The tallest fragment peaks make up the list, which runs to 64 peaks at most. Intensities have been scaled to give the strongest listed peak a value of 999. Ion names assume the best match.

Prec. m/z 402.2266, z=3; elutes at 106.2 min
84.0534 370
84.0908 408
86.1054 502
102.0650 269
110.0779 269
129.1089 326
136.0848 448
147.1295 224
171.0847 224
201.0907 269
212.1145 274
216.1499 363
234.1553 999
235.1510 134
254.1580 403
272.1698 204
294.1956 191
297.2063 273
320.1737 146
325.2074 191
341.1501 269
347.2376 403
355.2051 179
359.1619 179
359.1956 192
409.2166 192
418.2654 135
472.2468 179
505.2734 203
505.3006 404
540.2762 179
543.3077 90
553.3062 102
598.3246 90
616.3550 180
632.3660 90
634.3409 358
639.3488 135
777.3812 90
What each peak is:
ion	m/z
y2	234.1553
b3-H2O	254.1580
b3	272.1698
y3	347.2376
internal GTAE	359.1619
internal SAIS	359.1956
y4	418.2654
b5	472.2468
y5	505.3006
b6-H2O	553.3062
y6-H2O	616.3550
y6	634.3409
Match: IGTAEVESAISK (firm)
Elemental formula: C51H89N13O20; Calculated mass: 1203.6347 Da; Precursor error: +19.3 ppm; Explained intensity: 37%; Cleavages seen: 7 of 11; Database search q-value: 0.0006

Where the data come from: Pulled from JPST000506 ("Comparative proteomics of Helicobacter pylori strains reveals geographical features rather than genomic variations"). Sample details: organism: Helicobacter pylori. Digestion was done with trypsin.